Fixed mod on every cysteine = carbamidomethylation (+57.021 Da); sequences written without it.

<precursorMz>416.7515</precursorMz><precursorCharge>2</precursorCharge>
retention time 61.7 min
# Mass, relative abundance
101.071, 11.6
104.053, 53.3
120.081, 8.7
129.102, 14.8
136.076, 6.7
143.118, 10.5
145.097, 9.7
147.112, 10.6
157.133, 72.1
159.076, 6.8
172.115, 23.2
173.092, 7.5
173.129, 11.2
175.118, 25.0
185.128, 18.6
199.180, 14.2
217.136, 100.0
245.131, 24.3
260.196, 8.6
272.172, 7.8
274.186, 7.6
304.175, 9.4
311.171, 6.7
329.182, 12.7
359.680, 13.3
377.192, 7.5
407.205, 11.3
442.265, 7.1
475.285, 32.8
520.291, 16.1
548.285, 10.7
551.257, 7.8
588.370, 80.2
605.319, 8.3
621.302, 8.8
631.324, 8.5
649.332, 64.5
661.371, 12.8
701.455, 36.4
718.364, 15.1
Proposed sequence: MLISQIK
Certainty: fairly confident, 95%
Other candidates: none
Error: -0.4 ppm
Intensity explained: 49%
Bonds covered: 5 of 6
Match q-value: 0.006
Residues the ladder does not order: S4-Q5
Interpreted peaks: 101.071 = imm Q | 104.053 = imm M | 129.102 = y1-H2O | 147.112 = y1 | 217.136 = a2 | 245.131 = b2 | 260.196 = y2 | 311.171 = internal ISQ-H2O | 329.182 = internal ISQ | 442.265 = internal LISQ | 475.285 = y4 | 588.370 = y5 | 701.455 = y6

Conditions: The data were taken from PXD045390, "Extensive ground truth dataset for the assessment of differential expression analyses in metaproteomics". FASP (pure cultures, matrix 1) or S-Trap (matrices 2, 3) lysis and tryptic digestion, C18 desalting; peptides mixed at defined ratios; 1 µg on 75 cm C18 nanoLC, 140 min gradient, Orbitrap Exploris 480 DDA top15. Protease used: trypsin. The measurements used Orbitrap Exploris 480 as the mass spectrometer and HCD for fragmentation.